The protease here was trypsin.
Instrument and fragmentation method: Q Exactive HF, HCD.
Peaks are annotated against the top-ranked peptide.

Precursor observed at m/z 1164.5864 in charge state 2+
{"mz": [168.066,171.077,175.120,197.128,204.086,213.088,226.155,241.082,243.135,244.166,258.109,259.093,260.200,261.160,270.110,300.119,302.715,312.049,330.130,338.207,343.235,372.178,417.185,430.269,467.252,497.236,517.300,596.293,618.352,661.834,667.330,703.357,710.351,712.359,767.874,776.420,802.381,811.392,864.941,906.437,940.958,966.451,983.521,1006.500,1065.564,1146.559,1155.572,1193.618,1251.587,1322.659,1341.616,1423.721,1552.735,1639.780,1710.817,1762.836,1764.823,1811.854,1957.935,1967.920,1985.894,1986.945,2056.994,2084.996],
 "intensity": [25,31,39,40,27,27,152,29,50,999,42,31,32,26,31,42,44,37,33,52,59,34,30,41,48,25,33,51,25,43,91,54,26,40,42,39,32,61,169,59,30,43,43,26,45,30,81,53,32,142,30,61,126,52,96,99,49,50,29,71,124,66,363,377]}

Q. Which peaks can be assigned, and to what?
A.
244.166,y(2)
343.235,y(3)
430.269,y(4)
517.300,y(5)
618.352,y(6)
776.420,y(8)
1006.500,y(10)
710.351,y(13)^2+
338.207,b(3)
467.252,b(4)
596.293,b(5)
667.330,b(6)
1065.564,b(9)
1193.618,b(10)
1322.659,b(11)
661.834,b(11)^2+
1423.721,b(12)
712.359,b(12)^2+
1552.735,b(13)
1639.780,b(14)
1710.817,b(15)
1811.854,b(16)
906.437,b(16)^2+
1985.894,b(18)
2084.996,b(19)
226.155,y(2)-H2O
703.357,b(12)-H2O^2+
767.874,b(13)-H2O^2+
811.392,b(14)-H2O^2+
940.958,b(17)-H2O^2+
1967.920,b(18)-H2O
197.128,a(2)
1957.935,a(18)
2056.994,a(19)
1155.572,precursor-H2O^2+
241.082,internal EE-H2O
243.135,internal LE
258.109,internal QE
259.093,internal EE
330.130,internal EEA
372.178,internal LEE

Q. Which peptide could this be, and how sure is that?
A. {"[-17.0265]-QLLEEALERQETESATSSVPK": "secure, 99%"}

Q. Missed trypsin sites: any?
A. 1, on the C-terminal side of R9.

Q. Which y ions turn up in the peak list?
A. y2, y3, y4, y5, y6, y8, y10 and y13.

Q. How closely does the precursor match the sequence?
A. m/z (calc) = 1164.5819; error = +3.9 ppm.